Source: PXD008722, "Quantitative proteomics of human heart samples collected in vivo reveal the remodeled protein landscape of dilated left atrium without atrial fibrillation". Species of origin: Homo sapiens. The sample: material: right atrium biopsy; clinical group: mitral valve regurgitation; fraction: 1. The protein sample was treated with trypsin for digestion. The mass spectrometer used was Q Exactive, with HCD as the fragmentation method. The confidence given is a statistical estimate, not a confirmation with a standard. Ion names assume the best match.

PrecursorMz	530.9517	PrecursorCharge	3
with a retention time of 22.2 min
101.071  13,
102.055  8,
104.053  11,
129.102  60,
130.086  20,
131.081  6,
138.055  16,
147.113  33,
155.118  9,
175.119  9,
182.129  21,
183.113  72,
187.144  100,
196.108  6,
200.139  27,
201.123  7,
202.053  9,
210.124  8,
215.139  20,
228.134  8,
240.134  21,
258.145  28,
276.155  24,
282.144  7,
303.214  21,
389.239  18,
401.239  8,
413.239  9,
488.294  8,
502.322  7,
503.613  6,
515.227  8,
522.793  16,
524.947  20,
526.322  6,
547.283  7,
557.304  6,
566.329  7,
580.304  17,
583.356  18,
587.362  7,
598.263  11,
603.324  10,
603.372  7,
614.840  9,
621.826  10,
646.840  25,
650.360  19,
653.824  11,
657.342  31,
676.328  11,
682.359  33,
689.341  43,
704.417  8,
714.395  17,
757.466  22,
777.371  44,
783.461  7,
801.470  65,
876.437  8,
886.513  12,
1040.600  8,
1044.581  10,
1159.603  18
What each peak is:
y7	801.470
y1-H2O	129.102
y12^2	682.359
y1	147.113
y2-H2O	258.145
a2	200.139
y11^2	646.840
y2	276.155
y1-NH3	130.086
precursor-H2O^3	524.947
y12-CH4SO^2	650.360
y3	389.239
a1	101.071
immonium M	104.053
y10^2	603.324
int. PTTI	413.239
y11-CH4SO^2	614.840
b2-H2O	210.124
b5-H2O	515.227
y9-H2O	1040.600
y7^2	401.239
y6	704.417
b2	228.134
immonium E	102.055
y4	502.322
b3-NH3	282.144
y5	603.372
y7-H2O	783.461
int. PTTII	526.322
Suggested sequence: QVASM(ox)T(fo)KPTTIIEK, 90%
Mods: oxidation on M5 and formylation on T6
Theoretical neutral mass: 1589.8335 Da
Intensity explained: 44%
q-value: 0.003
Protein: Fatty acid-binding protein, heart (FABP3, P05413)
Neutral mass: 1589.833 Da